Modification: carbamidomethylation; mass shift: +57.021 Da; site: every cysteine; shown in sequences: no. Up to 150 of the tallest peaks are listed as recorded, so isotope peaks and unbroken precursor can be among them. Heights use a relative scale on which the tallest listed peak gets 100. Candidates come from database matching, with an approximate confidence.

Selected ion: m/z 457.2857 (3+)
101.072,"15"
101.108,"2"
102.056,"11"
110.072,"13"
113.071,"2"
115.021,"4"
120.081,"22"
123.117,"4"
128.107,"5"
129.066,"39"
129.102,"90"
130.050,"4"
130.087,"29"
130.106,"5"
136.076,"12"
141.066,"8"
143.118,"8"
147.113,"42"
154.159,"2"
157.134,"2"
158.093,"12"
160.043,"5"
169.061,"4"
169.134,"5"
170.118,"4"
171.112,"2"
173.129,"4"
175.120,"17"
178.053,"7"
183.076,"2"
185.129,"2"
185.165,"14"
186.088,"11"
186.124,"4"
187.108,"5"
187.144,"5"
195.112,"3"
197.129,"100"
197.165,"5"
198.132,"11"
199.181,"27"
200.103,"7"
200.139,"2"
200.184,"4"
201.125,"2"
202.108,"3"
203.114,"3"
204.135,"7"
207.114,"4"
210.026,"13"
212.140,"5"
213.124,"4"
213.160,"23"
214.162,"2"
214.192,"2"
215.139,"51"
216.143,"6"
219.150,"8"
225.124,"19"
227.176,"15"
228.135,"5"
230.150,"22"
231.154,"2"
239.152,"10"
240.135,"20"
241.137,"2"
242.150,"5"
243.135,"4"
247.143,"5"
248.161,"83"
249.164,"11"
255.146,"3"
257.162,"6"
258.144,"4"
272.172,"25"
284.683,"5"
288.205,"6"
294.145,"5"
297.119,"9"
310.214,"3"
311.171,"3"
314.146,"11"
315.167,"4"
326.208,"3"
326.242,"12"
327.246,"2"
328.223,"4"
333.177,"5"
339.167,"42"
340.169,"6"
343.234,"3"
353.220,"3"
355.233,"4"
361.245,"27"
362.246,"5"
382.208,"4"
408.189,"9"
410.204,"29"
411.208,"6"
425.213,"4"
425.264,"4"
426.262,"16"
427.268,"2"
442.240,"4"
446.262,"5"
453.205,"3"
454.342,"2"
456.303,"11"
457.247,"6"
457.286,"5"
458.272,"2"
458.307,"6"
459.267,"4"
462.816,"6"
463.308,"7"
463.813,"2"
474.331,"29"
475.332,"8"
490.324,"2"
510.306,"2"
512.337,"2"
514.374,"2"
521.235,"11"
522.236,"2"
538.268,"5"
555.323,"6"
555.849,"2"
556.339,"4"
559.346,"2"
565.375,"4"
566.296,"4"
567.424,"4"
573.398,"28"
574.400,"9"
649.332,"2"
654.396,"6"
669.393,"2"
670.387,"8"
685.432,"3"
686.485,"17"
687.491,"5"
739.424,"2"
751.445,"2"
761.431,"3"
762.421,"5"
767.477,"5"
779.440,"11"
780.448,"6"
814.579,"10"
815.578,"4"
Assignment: EINAQKIVLITK (prob. 99%)
Formula: C62H112N16O18 | Theoretical neutral mass: 1368.8341 Da | Organism: Homo sapiens | Observed mass: 1368.835 Da | Order not fixed by the main ion series: E1-I2, N3-Q5
Fragment matches:
y1-H2O	129.102
y2	248.161
a2	215.139
y1	147.113
b3-H2O	339.167
y4	474.331
b4-H2O	410.204
y1-NH3	130.087
y5	573.398
y3	361.245
y2-H2O	230.150
b2-H2O	225.124
y6	686.485
imm. Q	101.072
internal IVL	326.242
y2 iso1	249.164
internal NAQ	314.146
b7-H2O	779.440
a1	102.056
y7	814.579
y5 iso1	574.400
y4 iso1	475.332
y8-NH3++	463.308
b4-H2O iso1	411.208
b3-H2O iso1	340.169
b7-H2O iso1	780.448
y8-H2O++	462.816
a2 iso1	216.143
precursor+++	457.286
y1-H2O iso1	130.106
b5-H2O	538.268
y3 iso1	362.246
y6 iso1	687.491
b2	243.135
y7 iso1	815.578
internal LIT	328.223
internal NAQK	442.240
y3-H2O	343.234
internal LIT-H2O	310.214
y8-NH3++ iso1	463.813
internal IVL iso1	327.246
y10-NH3++	555.849
internal KIVL	454.342
y2-H2O iso1	231.154
imm. K	101.108

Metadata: Organism(s): Homo sapiens. Sample conditions: material: ejaculated spermatozoa. The proteins had been digested by trypsin. Fragmentation = HCD.